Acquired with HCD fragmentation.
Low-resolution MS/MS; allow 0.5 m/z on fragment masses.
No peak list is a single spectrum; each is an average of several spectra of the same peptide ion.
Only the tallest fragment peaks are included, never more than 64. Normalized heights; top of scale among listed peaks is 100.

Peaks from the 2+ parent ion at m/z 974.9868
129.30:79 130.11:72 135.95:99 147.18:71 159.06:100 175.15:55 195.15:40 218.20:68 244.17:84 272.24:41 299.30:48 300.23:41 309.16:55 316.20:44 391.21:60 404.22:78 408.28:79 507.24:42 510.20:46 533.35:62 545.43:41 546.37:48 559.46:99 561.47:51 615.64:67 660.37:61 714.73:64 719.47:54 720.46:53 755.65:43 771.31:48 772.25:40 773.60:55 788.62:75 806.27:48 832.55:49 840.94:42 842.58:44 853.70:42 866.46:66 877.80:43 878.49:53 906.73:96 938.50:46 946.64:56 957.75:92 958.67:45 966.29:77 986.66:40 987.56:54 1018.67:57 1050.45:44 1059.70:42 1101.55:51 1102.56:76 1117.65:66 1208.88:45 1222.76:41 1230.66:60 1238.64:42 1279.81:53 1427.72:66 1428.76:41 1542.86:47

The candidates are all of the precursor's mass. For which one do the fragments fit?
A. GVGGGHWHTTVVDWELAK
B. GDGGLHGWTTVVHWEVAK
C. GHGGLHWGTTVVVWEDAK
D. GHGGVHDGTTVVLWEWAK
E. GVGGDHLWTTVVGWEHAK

Candidate D. Matched b and y ions by option: 6 for A, 4 for B, 8 for C, 22 for D and 6 for E.

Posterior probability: 0.99
Peaks accounted for: 147.18 y1; 159.06 imm(W); 195.15 b2; 218.20 y2; 309.16 b4; 404.22 y3; 408.28 b5; 533.35 y4; 545.43 b6; 660.37 b7; 719.47 y5; 832.55 y6; 946.64 y17(2+); 966.29 prec-H2O(2+); 1018.67 b11; 1117.65 b12; 1230.66 b13